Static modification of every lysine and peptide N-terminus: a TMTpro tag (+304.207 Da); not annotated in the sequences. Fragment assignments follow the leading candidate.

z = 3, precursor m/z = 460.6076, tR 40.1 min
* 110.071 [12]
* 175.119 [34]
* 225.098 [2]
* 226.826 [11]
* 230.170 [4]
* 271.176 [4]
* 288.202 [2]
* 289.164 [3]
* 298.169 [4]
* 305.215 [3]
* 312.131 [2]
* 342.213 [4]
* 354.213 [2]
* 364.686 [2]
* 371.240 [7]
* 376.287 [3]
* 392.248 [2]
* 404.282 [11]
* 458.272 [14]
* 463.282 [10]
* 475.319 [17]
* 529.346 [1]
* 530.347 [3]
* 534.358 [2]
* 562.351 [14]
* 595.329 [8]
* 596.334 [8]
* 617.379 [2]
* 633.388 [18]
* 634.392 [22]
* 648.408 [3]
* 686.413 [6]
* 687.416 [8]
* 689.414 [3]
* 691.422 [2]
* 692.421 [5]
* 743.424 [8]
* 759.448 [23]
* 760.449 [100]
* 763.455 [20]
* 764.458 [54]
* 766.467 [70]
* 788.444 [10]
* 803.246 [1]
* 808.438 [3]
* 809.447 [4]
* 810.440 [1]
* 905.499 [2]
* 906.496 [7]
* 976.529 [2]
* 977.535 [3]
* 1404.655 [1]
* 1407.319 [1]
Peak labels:
175.119  y1
371.240  y3
458.272  y4
595.329  y5
298.169  y5 2+
808.438  y8
905.499  y9
976.529  y10
404.282  b1
475.319  b2
686.413  b5
354.213  y3-NH3
289.164  y5-H2O 2+
376.287  a1
110.071  H immonium
305.215  tag ion
Ranking:
- VAPGGVHSPVR [near certain, 99%]
PTMs: only the fixed ones | Calculated mass: 1378.8006 Da | Error: +0.3 ppm | Order not shown by the fragments: P9-V10

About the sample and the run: Species: Bdellovibrio bacteriovorus HD100. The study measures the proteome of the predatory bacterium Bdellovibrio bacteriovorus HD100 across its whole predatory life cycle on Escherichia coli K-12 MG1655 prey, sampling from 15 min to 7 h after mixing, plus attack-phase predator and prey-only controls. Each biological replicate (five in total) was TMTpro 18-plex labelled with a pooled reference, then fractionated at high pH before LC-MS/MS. Sample details: strain: HD100 and K-12 MG1655; material: cell pellet; genotype: wild type; medium: Ca/HEPES buffer. Proteolysis was carried out with trypsin. Mass spectrometer: Orbitrap Fusion Lumos.